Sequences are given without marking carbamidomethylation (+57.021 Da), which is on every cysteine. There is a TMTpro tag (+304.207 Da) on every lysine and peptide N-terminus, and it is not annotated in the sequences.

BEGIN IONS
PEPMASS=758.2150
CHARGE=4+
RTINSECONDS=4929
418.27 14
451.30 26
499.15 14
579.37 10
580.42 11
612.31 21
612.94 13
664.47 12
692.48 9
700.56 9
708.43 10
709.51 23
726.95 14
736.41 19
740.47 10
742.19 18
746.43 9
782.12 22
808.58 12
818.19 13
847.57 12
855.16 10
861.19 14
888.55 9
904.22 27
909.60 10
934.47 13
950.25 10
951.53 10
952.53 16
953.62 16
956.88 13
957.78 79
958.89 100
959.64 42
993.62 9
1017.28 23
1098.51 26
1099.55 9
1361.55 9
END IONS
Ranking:
#1 LKFPEPQEVVEELKK [secure]
Intensity explained: 20%
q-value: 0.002
Protein's organism: Homo sapiens
Observed mass: 3028.831 Da
Peak assignments: y1 = 451.30, y7^2 = 726.95, y10^2 = 904.22, y12^2 = 1017.28, b1 = 418.27, b5^2 = 612.31, b10^2 = 888.55, y3^2 or b3^2 = 499.15

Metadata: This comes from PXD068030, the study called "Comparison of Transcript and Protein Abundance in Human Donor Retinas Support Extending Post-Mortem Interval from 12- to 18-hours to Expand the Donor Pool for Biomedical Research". Sampled organism(s): Homo sapiens. Experimental condition: material: retina (macular punch inferior to fovea); mixed in multiplex: post-mortem interval 12 h and 18 h, 7 donors; fraction: high pH fraction 33% acetonitrile. Proteins were proteolysed with trypsin. These are CID spectra acquired on Orbitrap Eclipse. Fragment tolerance: 0.5 m/z.